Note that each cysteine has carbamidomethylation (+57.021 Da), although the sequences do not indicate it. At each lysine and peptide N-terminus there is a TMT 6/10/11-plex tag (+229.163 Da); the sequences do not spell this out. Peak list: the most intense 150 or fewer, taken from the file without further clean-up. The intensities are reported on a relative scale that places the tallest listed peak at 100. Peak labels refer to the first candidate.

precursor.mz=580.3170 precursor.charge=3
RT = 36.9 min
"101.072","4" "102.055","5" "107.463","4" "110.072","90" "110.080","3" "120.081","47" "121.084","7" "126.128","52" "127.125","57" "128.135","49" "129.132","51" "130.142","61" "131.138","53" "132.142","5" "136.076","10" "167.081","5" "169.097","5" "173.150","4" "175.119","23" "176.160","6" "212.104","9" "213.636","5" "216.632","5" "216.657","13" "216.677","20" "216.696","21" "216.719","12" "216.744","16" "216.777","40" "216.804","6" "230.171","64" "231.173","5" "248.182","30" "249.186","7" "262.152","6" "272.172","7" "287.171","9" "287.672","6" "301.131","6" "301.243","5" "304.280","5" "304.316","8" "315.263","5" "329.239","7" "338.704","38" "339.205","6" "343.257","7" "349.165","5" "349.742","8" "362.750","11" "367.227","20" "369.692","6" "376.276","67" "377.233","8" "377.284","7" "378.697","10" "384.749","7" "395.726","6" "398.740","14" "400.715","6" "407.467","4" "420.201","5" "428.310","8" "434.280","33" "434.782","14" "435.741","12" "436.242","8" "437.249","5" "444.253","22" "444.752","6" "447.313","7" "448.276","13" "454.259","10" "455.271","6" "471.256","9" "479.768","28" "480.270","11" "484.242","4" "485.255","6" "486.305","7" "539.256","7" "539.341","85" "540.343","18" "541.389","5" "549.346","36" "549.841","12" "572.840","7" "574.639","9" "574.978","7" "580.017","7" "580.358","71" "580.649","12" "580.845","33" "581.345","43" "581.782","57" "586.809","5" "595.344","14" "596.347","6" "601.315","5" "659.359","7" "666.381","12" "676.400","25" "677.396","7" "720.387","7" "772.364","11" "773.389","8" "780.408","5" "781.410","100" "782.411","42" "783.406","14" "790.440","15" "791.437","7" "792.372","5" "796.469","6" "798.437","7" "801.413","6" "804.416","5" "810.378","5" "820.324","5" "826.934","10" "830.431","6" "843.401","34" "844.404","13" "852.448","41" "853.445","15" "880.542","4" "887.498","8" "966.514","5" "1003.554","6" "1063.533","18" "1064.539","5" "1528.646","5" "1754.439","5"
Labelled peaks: y1 376.276 | y2 539.341 | y3 676.400 | y3²⁺ 338.704 | y4 790.440 | y4²⁺ 395.726 | y5 887.498 | y5²⁺ 444.253 | y6²⁺ 479.768 | b1 377.233 | b2 448.276 | b3 595.344 | b4 666.381 | b5 781.410 | b6 852.448 | b8 1063.533 | y5-NH3²⁺ 435.741 | y6-NH3²⁺ 471.256 | p-NH3³⁺ 574.639 | int. AP 169.097 | int. PN 212.104 | int. HY 301.131 | int. PNH 349.165 | int. APNH 420.201 | imm H 110.072 | imm F 120.081 | imm Y 136.076 | cleaved tag 230.171 | reporter ion 126.128 | reporter ion 127.125 | reporter ion 128.135 | reporter ion 129.132 | reporter ion 130.142 | reporter ion 131.138 | imm F+i 121.084 | reporter ion+i 132.142 | cleaved tag+i 231.173 | y3²⁺+i 339.205 | y1+i 377.284 | y5-NH3²⁺+i 436.242 | y5²⁺+i 444.752 | y6²⁺+i 480.270 | y2+i 540.343 | p-NH3³⁺+i 574.978 | b3+i 596.347 | b5+i 782.411 | y4+i 791.437 | b6+i 853.445 | b8+i 1064.539
Ranking:
- FAFADAPNHYK, 0.99
Calculated mass: 1737.9244 Da | Order not fixed by the main ion series: none

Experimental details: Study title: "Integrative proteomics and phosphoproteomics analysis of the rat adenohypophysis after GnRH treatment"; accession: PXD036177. This sample is of Rattus norvegicus origin. Sample conditions: material: adenohypophysis; multiplexed conditions: negative control and GnRH (gonadorelin) treated. Proteins were subjected to digestion with trypsin. Instrument: Q Exactive HF, HCD.